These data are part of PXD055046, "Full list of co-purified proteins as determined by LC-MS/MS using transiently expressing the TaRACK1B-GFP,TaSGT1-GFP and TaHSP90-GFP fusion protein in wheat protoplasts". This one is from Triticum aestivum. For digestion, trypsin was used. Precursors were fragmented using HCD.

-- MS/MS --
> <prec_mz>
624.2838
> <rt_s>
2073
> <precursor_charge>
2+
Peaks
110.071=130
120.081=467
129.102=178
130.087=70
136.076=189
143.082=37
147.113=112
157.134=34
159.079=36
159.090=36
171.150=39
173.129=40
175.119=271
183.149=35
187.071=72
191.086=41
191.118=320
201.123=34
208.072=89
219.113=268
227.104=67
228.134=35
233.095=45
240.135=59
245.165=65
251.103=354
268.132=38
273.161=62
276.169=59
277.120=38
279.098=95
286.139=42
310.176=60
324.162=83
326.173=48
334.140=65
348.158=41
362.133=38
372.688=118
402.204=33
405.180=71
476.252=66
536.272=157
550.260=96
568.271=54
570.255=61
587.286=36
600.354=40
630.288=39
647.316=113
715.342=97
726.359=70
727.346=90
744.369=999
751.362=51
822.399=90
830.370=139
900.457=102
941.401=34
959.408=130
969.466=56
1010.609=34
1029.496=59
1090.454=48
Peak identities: y1 = 147.11, y2 = 310.18, y4 = 536.27, y6 = 751.36, y7 = 822.40, y8 = 969.47, b2 = 279.10, y1-18 = 129.10, y1-17 = 130.09, a2 = 251.10, F immonium = 120.08, Y immonium = 136.08
Sequence: DYFANTPEYK
Confidence: confident
Lower-ranked matches: none in contention
PTMs: none
Molecular formula: C58H78N12O19
Calculated monoisotopic mass: 1246.5506 Da
Precursor mass error: +1.9 ppm
Matched intensity: 28%
Cleavages seen: 6 of 9
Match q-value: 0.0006
Protein: Dynamin-related protein 5A (LOC123183008, W4ZS35)
Location: 262-271
Neutral mass: 1246.553 Da
Order not fixed by the main ion series: D1-Y2, N5-T6, P7-E8
Probably co-isolated: AFEGVPPPYDR, charge 2, m/z 624.31; its peaks: y1 = 175.12, b2 = 219.11, b3 = 348.16, b4 = 405.18, y4 = 550.26, y5 = 647.32, y6 = 744.37, y8 = 900.46, y9 = 1029.50